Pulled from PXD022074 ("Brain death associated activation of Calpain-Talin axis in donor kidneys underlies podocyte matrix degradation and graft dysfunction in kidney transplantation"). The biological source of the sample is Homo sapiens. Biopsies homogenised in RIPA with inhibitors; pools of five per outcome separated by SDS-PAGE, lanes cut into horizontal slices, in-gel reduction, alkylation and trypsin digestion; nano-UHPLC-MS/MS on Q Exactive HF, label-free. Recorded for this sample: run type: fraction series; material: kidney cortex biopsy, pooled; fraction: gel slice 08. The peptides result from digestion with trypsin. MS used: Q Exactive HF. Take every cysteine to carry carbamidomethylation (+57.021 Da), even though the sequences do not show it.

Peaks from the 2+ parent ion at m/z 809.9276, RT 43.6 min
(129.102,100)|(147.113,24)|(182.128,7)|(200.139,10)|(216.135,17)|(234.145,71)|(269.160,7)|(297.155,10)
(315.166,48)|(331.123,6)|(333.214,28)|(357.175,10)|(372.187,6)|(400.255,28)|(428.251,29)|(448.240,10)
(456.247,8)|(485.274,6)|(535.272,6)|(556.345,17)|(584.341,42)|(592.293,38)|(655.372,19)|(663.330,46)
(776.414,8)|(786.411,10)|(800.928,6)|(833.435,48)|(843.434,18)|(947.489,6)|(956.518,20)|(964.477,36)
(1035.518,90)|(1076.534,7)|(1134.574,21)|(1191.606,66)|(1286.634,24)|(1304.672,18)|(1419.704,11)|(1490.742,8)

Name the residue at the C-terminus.
K (lysine).

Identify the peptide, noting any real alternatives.
KADIGVAMGIAGSDVSK - very high

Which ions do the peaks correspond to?
129.102 y1-H2O, 1035.518 y11, 234.145 y2, 1191.606 y13, 833.435 y9, 315.166 b3, 663.330 y7, 584.341 b6, 592.293 y6, 964.477 y10, 428.251 b4, 333.214 y3, 400.255 a4, 147.113 y1, 1286.634 b14, 1134.574 y12, 956.518 b10, 655.372 b7, 1304.672 y14, 843.434 b9, 556.345 a6, 216.135 y2-H2O, 1419.704 y15, 297.155 b3-H2O, 448.240 y4, 786.411 b8, 357.175 internal ADIG, 200.139 b2, 776.414 y8, 1490.742 y16, 182.128 b2-H2O, 800.928 p-H2O++, 535.272 y5, 331.123 internal AGSD, 485.274 b5